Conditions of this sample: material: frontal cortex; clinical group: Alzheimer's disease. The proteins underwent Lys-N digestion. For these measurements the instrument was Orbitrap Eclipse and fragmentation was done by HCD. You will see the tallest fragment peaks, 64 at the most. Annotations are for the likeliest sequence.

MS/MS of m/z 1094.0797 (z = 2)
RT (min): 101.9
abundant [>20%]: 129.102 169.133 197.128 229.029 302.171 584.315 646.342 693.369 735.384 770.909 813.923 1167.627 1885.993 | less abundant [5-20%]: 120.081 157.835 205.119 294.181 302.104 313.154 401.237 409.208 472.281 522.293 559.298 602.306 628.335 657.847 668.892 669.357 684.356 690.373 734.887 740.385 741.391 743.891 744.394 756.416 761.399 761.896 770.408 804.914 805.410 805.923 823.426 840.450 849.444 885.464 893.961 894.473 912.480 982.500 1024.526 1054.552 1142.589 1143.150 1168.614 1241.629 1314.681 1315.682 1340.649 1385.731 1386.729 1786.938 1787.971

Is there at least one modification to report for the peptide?
No reportable modification.

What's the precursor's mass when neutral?
The calculation (m/z − 1.00728) × 2 returns 2186.145 Da.

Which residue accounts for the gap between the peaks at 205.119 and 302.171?
Peak-to-peak difference 97.052; matches proline (P), residue mass 97.053.

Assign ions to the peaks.
205.119: y2 | 302.171: y3 | 401.237: y4 | 472.281: y5 | 559.298: b5 | 646.342: b6 | 840.450: b8 | 1054.552: b10 | 1167.627: b11 | 584.315: b11(2+) | 1314.681: b12 | 657.847: b12(2+) | 1385.731: b13 | 693.369: b13(2+) | 743.891: b14(2+) | 1786.938: b18 | 893.961: b18(2+) | 1885.993: b19 | 628.335: b6-18 | 823.426: b8-17 | 684.356: b13-18(2+) | 734.887: b14-18(2+) | 735.384: b14-17(2+) | 770.408: b15-18(2+) | 770.909: b15-17(2+) | 813.923: b16-18(2+) | 849.444: b17-18(2+) | 885.464: b18-17(2+) | 169.133: internal-PV-28 | 197.128: internal-PV | 294.181: internal-PPV | 409.208: internal-PPVD | 522.293: internal-PPVDL | 669.357: internal-PPVDLF | 120.081: immonium F | 744.394: b14(2+) iso1 | 1315.682: b12 iso1 | 1386.729: b13 iso1

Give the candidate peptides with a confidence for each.
KTIDTSPPVDLFATASAAVPVS [very strong]

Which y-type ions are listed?
y2, y3, y4 and y5.

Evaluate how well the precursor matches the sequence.
Referenced to the computed m/z of 1094.0808, the error is -1.0 ppm.

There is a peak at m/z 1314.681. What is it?
The peak at m/z 1314.681 is the ion b12, which here means the first 12 residues (KTIDTSPPVDLF), charge 1+.

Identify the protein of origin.
Clathrin coat assembly protein AP180 (SNAP91, O60641), residues 320 to 341.